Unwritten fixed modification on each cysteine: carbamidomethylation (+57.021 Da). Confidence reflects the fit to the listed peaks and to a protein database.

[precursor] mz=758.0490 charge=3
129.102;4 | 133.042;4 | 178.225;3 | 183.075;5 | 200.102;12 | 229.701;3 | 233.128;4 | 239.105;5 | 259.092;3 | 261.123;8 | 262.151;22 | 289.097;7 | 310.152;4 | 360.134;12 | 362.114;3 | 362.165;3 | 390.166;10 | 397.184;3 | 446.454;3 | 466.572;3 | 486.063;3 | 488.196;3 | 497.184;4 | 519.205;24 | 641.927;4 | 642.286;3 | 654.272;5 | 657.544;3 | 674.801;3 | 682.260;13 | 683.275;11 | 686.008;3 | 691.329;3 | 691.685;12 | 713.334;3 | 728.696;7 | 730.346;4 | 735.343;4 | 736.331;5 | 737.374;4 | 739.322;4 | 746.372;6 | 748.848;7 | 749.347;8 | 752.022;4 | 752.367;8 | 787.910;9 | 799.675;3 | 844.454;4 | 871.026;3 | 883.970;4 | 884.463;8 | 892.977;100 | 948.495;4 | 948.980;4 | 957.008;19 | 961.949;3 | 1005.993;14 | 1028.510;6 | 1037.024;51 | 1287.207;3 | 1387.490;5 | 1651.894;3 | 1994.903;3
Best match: AQCQPLTQRPHSLHLQDSR 0.99
PTMs: only the fixed ones; Molecular formula: C94H154N34O30S; Theoretical neutral mass: 2271.1291 Da; Precursor mass error: -1.7 ppm; Matched intensity: 58%; Bonds covered: 8 of 18; Neutral mass: 2271.125 Da; Order taken from the database: A1-Q2, T7-L15, S18-R19
Assignments:
129.102;4 = ? | 133.042;4 = immonium C(cam) | 178.225;3 = ? | 183.075;5 = b(2)-NH3 | 200.102;12 = b(2) | 229.701;3 = ? | 233.128;4 = ? | 239.105;5 = ? | 259.092;3 = ? | 261.123;8 = ? | 262.151;22 = y(2) | 289.097;7 = QC internal | 310.152;4 = ? | 360.134;12 = b(3) | 362.114;3 = ? | 362.165;3 = ? | 390.166;10 = ? | 397.184;3 = ? | 446.454;3 = ? | 466.572;3 = ? | 486.063;3 = ? | 488.196;3 = b(4) | 497.184;4 = ? | 519.205;24 = ? | 641.927;4 = ? | 642.286;3 = ? | 654.272;5 = ? | 657.544;3 = ? | 674.801;3 = ? | 682.260;13 = ? | 683.275;11 = ? | 686.008;3 = ? | 691.329;3 = ? | 691.685;12 = y(17)+++ | 713.334;3 = ? | 728.696;7 = ? | 730.346;4 = ? | 735.343;4 = ? | 736.331;5 = ? | 737.374;4 = ? | 739.322;4 = ? | 746.372;6 = ? | 748.848;7 = ? | 749.347;8 = ? | 752.022;4 = ? | 752.367;8 = precursor-NH3+++ | 787.910;9 = y(13)++ | 799.675;3 = ? | 844.454;4 = y(14)++ | 871.026;3 = ? | 883.970;4 = y(15)-H2O++ | 884.463;8 = b(15)++ | 892.977;100 = y(15)++ | 948.495;4 = b(16)++ | 948.980;4 = ? | 957.008;19 = y(16)++ | 961.949;3 = ? | 1005.993;14 = b(17)++ | 1028.510;6 = y(17)-NH3++ | 1037.024;51 = y(17)++ | 1287.207;3 = ? | 1387.490;5 = ? | 1651.894;3 = ? | 1994.903;3 = ?

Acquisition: Sample conditions: run type: standard. Fragmentation used: HCD. The peptides are synthetic standards.